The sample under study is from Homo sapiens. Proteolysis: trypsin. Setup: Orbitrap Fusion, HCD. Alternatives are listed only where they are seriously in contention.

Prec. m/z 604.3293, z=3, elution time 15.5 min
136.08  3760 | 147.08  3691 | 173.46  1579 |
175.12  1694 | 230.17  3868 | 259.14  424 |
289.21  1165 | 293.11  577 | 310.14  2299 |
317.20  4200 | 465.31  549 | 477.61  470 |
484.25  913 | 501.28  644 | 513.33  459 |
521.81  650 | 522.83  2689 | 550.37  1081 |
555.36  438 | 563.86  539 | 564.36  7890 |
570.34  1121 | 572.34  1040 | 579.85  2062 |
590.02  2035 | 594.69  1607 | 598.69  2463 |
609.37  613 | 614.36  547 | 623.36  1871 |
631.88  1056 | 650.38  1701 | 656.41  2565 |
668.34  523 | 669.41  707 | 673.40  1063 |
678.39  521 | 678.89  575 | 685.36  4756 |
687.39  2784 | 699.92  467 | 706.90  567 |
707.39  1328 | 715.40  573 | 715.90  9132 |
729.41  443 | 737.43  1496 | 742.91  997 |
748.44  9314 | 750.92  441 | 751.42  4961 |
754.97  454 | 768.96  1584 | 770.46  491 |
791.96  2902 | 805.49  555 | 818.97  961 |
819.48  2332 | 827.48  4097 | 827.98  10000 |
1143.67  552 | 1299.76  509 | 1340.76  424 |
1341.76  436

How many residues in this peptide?
The peptide has 12 residues.

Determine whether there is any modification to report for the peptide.
Affirmative: a TMT 6/10/11-plex tag on the N-terminus and a TMT 6/10/11-plex tag on K1.

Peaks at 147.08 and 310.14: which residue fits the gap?
A residue mass of 163.06, that of tyrosine (Y), matches the observed gap of 163.06.

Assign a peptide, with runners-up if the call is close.
[TMT6plex]-K[TMT6plex]QTIDNSQGAYQ
Reliability: secure

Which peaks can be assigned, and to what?
147.08 = y1, 310.14 = y2, 465.31 = b4^2+, 522.83 = b5^2+, 579.85 = b6^2+, 623.36 = b7^2+, 687.39 = b8^2+, 715.90 = b9^2+, 751.42 = b10^2+, 293.11 = y2-17, 614.36 = b7-18^2+, 678.39 = b8-18^2+, 706.90 = b9-18^2+, 707.39 = b9-17^2+, 742.91 = b10-17^2+, 136.08 = immonium Y, 230.17 = intact tag, 678.89 = b8-18^2+ 13C